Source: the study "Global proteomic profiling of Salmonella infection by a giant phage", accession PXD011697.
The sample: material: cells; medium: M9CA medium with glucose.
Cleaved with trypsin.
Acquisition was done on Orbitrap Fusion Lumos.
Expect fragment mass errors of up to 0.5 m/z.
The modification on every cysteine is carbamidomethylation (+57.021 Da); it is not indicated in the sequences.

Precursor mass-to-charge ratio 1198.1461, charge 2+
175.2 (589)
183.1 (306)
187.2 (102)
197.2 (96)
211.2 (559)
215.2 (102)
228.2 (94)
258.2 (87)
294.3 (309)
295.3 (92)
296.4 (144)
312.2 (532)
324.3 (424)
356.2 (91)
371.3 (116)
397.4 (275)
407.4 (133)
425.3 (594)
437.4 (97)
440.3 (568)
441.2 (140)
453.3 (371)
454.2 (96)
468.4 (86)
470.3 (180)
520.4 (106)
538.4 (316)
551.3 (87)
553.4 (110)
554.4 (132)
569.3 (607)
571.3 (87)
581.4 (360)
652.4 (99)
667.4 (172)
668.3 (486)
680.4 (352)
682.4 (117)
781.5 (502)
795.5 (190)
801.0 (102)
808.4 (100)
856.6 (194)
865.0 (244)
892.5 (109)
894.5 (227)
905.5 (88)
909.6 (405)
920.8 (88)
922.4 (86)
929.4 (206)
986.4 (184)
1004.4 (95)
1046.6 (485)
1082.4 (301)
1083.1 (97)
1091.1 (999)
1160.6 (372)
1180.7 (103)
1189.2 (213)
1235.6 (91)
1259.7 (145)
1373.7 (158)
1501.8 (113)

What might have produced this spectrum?
ITPLIEQVQNVNHQLVEQHR, 99%

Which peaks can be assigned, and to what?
{"y18^2": 1091.1, "y4": 569.3, "b4": 425.3, "y1": 175.2, "y3": 440.3, "y2 or b3": 312.2, "y6": 781.5, "y5": 668.3, "y8": 1046.6, "y7": 909.6, "y9": 1160.6, "b5": 538.4, "y2-H2O or b3-H2O": 294.3, "a4": 397.4, "b8": 894.5, "parent-H2O^2": 1189.2, "y15^2": 929.4, "b7": 795.5, "b6": 667.4, "y11": 1373.7, "y10": 1259.7, "y3 13C": 441.2, "b4-H2O": 407.4, "y12": 1501.8, "y7-NH3": 892.5, "b5-H2O": 520.4, "y13^2": 801.0, "b2": 215.2, "a2": 187.2, "b2-H2O": 197.2, "b11": 1235.6, "y4-H2O": 551.3}

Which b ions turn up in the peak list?
b2, b4, b5, b6, b7, b8 and b11.

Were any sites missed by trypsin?
No missed sites.

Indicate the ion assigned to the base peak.
The m/z 1091.1 peak is y18^2, meaning the last 18 residues (PLIEQVQNVNHQLVEQHR), charge 2+.

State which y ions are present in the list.
y1, y3, y4, y5, y6, y7, y8, y9, y10, y11, y12, y13, y15 and y18.